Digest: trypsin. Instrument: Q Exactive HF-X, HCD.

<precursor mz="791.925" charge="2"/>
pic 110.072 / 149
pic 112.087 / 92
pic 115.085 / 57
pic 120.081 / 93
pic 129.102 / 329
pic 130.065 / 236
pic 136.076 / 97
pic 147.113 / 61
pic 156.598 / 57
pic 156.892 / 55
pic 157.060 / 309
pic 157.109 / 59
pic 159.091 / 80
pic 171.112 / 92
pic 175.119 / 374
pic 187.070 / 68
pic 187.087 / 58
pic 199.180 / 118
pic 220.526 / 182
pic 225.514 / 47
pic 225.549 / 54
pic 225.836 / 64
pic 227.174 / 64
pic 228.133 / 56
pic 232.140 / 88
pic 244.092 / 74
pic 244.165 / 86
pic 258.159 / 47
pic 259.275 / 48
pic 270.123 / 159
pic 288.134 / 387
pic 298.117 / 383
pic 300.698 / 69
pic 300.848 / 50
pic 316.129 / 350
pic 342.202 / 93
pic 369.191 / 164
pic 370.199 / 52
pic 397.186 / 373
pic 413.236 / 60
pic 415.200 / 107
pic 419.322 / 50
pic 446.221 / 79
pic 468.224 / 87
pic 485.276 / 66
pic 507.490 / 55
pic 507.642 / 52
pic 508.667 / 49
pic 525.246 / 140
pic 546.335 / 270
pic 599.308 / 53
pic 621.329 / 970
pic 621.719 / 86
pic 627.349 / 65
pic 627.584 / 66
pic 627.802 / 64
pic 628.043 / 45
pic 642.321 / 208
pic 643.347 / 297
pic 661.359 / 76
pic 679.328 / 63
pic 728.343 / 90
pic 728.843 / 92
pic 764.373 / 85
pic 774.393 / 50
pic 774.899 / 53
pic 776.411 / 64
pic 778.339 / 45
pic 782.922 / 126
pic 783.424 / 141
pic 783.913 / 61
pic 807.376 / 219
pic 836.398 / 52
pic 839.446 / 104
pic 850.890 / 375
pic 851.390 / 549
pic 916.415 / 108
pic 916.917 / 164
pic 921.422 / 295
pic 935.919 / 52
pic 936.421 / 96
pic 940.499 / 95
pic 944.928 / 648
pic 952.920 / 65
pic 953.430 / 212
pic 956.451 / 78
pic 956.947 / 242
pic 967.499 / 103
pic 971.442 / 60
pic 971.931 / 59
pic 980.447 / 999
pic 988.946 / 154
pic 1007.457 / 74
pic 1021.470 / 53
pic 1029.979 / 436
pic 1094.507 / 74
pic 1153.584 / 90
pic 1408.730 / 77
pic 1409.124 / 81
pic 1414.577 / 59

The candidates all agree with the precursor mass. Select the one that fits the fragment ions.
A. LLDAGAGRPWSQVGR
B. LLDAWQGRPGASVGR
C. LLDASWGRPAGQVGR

(B)

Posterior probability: 99%
Labelled peaks:
  621.33 y12++
  175.12 y1+
  643.35 y7+
  783.42 prec-NH3++
  782.92 prec-H2O++
  199.18 a2+
  839.45 y9-NH3+
  967.50 y10-NH3+
  940.50 b8+
  342.20 b3+
  112.09 R-NH3 immonium
  1153.58 y11-NH3+
  232.14 y2+
  159.09 W immonium
  1408.73 b14+
  227.17 b2+
  413.24 b4+
  157.11 y1-H2O+
  599.31 b5+